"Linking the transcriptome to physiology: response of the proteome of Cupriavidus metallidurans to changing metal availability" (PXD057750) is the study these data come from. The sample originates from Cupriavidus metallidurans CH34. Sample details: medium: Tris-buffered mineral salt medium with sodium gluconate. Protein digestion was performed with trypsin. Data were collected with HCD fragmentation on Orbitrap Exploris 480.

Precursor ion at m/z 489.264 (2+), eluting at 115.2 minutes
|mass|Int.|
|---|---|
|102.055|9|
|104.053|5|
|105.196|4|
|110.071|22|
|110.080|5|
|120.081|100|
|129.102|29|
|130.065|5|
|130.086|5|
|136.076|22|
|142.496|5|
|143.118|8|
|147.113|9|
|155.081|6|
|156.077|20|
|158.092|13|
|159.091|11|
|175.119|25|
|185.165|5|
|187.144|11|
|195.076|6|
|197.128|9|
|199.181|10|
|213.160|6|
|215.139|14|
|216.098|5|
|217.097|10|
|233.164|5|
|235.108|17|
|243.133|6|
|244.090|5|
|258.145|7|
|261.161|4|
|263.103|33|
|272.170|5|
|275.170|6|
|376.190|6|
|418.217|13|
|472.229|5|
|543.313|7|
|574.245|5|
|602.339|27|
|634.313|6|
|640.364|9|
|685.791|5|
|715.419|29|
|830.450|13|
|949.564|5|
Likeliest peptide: FDLLAGWR
Estimated confidence: 99%
Mods: none | Chemical formula: C47H68N12O11 | Intensity explained: 49% | From protein: Carboxymuconolactone decarboxylase-like domain-containing protein (Rmet_3440, Q1LHR4) | Position in protein: 68-75 | Protein's organism: Cupriavidus metallidurans | Observed mass: 976.513 Da
Annotation:
175.12 y1 +R
418.22 y3 +GW
602.34 y5 +LA
715.42 y6 +L
830.45 y7 +D
263.10 b2 +FD
376.19 b3 +L
158.09 y1-NH3
472.23 y4-NH3
235.11 a2
120.08 immonium F
159.09 immonium W